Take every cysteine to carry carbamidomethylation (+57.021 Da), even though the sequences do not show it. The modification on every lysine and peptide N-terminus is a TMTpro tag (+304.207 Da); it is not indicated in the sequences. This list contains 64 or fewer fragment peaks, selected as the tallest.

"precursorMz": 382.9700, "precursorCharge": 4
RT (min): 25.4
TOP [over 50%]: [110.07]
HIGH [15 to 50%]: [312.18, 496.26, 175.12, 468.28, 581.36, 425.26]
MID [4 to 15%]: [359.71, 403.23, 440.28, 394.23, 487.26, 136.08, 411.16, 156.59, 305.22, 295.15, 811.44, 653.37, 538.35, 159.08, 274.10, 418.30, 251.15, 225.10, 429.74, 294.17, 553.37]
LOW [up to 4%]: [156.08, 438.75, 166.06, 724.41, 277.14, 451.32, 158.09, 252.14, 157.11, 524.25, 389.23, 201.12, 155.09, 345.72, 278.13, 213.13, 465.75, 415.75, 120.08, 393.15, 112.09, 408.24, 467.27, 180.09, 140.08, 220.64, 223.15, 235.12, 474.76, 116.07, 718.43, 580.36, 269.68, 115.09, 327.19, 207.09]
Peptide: YIHSADIIHR
Estimated probability: 99%
Chemical formula: C63[13C]7H110N18[15N]2O18; Theoretical neutral mass: 1527.8483 Da; Error: +1.7 ppm; Explained intensity: 89%; Backbone bonds with an ion: 9 of 9; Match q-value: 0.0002; Taxon: Homo sapiens; Residues the ladder does not order: none
Interpreted peaks:
175.12,y_1 +R
312.18,y_2 +H
156.59,y_2²⁺
425.26,y_3 +I
213.13,y_3²⁺
538.35,y_4 +I
269.68,y_4²⁺
653.37,y_5 +D
327.19,y_5²⁺
724.41,y_6 +A
811.44,y_7 +S
474.76,y_8²⁺ +H
468.28,b_1 +Y
581.36,b_2 +I
718.43,b_3 +H
359.71,b_3²⁺
403.23,b_4²⁺ +S
438.75,b_5²⁺ +A
496.26,b_6²⁺ +D
157.11,y_1-H2O
158.09,y_1-NH3
294.17,y_2-H2O
295.15,y_2-NH3
408.24,y_3-NH3
465.75,y_8-H2O²⁺
394.23,b_4-H2O²⁺
429.74,b_5-H2O²⁺
487.26,b_6-H2O²⁺
440.28,a_1
553.37,a_2
159.08,internal SA
207.09,internal HS-H2O
223.15,internal IH-CO
225.10,internal HS
251.15,internal IH
274.10,internal SAD
411.16,internal HSAD
110.07,Imm-H
112.09,Imm-R-NH3
136.08,Imm-Y
305.22,intact tag

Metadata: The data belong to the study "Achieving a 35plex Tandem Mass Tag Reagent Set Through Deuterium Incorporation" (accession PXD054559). Species: Homo sapiens. Cell lysis in 8 M urea/EPPS, reduction (TCEP), alkylation (iodoacetamide), chloroform-methanol precipitation, Lys-C/trypsin digestion, TMTpro/TMTproD labelling with bridge channel, pooling, Sep-Pak desalting; Orbitrap Exploris 480 / Eclipse LC-MS/MS. Recorded for this sample: material: cells. The sample was digested using trypsin. Dissociation method: HCD.